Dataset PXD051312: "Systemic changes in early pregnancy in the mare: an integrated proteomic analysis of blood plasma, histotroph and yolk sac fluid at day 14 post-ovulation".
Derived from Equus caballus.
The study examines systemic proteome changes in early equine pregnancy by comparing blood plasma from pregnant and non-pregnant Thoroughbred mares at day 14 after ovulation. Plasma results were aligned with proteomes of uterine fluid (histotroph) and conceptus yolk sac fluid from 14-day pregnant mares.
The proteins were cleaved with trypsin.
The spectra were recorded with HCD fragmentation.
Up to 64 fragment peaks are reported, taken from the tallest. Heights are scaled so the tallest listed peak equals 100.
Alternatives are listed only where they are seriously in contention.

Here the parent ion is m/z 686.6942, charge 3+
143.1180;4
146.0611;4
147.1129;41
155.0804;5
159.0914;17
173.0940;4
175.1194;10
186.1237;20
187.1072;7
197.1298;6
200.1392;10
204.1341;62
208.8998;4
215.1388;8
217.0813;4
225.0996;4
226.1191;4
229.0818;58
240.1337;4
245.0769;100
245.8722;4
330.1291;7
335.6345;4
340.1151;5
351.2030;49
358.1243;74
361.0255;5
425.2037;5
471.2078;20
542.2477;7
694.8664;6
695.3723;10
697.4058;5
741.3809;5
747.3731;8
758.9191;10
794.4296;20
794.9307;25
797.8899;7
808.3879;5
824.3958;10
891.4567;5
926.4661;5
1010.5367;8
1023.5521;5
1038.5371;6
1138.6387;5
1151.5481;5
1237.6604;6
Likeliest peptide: [Acetyl]-ADEIAKAQAARPGGDTIFGK (high, 99%)
Modifications: acetylation on the N-terminus
Calculated monoisotopic mass: 2057.0542 Da
Precursor mass error: +3.2 ppm
Explained intensity: 81%
Precursor neutral mass: 2057.061 Da
Residues the ladder does not order: A1-D2, Q8-R11, P12-D15
Interpreted peaks:
| m/z | ion |
|---|---|
| 147.1129 | y1+ |
| 204.1341 | y2+ |
| 351.2030 | y3+ |
| 891.4567 | y9+ |
| 694.8664 | y14++ |
| 758.9191 | y15++ |
| 794.4296 | y16++ |
| 229.0818 | b2+ |
| 358.1243 | b3+ |
| 471.2078 | b4+ |
| 542.2477 | b5+ |
| 741.3809 | b7+ |
| 747.3731 | b15++ |
| 797.8899 | b16++ |
| 186.1237 | y2-H2O+ |
| 187.1072 | y2-NH3+ |
| 340.1151 | b3-H2O+ |
| 330.1291 | a3+ |
| 155.0804 | internal-PG |
| 197.1298 | internal-TI-H2O |
| 200.1392 | internal-AK |
| 215.1388 | internal-TI |
| 217.0813 | internal-DT |
| 245.0769 | internal-DE |
| 695.3723 | y14++ isotope |
| 794.9307 | y16++ isotope |